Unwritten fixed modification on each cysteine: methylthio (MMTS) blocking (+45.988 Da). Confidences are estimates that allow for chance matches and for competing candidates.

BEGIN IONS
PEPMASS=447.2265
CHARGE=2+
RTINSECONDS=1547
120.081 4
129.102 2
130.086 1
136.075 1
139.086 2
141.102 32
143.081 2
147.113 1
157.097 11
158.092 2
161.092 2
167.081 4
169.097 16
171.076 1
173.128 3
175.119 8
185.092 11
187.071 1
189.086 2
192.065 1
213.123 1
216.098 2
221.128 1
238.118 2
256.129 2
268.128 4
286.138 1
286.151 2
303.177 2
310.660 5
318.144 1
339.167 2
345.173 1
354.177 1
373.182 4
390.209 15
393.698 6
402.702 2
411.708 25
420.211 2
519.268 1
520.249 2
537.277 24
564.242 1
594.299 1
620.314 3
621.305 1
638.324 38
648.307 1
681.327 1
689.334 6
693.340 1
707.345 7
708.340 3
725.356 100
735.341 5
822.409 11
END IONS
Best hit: APSTFSQR
Conf.: 0.99
Also possible: -
Monoisotopic mass: 892.4403 Da
Bonds covered: 7 of 7
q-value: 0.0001
Measured neutral mass: 892.438 Da
Residues the ladder does not order: none
Peak labels: 120.081 [imm F], 141.102 [a2], 157.097 [int(PS-CO)], 158.092 [y1-NH3], 161.092 [int(ST-CO)], 167.081 [int(PS-H2O)], 169.097 [b2], 171.076 [int(ST-H2O)], 175.119 [y1], 185.092 [int(PS)], 189.086 [int(ST)], 216.098 [int(SQ)], 238.118 [b3-H2O], 256.129 [b3], 268.128 [int(PST-H2O)], 286.138 [int(PST)], 286.151 [y2-NH3], 303.177 [y2], 310.660 [y5-H2O++], 339.167 [b4-H2O], 354.177 [y6-H2O++], 373.182 [y3-NH3], 390.209 [y3], 402.702 [y7-H2O++], 411.708 [y7++], 519.268 [y4-H2O], 520.249 [y4-NH3], 537.277 [y4], 620.314 [y5-H2O], 638.324 [y5], 707.345 [y6-H2O], 725.356 [y6], 822.409 [y7]

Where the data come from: The sample is from Marchantia polymorpha. Protease: trypsin. The spectra come from Orbitrap Exploris 480, and fragmentation was by HCD.